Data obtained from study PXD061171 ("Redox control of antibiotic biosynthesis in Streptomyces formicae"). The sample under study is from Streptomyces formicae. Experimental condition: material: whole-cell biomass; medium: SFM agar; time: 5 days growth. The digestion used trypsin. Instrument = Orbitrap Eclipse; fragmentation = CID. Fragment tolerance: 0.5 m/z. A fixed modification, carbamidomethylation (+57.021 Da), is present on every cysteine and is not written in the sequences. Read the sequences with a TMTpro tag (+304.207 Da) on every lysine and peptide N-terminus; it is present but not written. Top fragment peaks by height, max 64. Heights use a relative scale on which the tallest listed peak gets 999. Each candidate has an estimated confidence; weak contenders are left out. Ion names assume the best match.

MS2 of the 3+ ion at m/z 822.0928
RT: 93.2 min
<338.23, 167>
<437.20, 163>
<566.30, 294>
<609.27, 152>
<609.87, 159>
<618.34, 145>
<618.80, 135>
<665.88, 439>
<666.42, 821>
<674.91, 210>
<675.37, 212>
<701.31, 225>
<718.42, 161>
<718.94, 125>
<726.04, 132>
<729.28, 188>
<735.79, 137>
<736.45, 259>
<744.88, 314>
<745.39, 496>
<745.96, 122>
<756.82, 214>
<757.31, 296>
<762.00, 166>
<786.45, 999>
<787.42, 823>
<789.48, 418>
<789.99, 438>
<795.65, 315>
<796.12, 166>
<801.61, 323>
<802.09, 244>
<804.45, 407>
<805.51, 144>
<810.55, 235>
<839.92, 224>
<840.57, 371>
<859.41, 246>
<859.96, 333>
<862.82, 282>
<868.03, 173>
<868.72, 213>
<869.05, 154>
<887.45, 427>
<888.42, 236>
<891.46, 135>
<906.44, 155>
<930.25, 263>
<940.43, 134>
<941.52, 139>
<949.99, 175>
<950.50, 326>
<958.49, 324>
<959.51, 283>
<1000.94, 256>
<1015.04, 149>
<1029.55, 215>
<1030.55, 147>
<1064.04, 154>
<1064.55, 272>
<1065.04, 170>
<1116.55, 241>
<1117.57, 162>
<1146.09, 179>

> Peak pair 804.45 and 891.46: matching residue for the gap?
The distance between the peaks is 87.01, which fits the residue mass of serine (S), 87.03.

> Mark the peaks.
786.45 -> y6+; 665.88 -> y12++; 887.45 -> y7+; 789.48 -> b13++; 804.45 -> b5+; 958.49 -> y8+; 744.88 -> b12-H2O++; 566.30 -> y4+; 1064.55 -> b18++; 1116.55 -> y10+; 888.42 -> y7+ isotope; 839.92 -> b14++; 1029.55 -> y9+; 868.72 -> b15++; 675.37 -> b10++; 729.28 -> y5+; 949.99 -> b16++; 338.23 -> y2+; 437.20 -> y3+; 1117.57 -> y10+ isotope; 718.42 -> b11++; 1030.55 -> y9+ isotope; 805.51 -> b5+ isotope; 891.46 -> b6+; 940.43 -> y8-H2O+

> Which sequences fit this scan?
EAVSLSWGTLSAATGYEVYR
Reliability: 0.99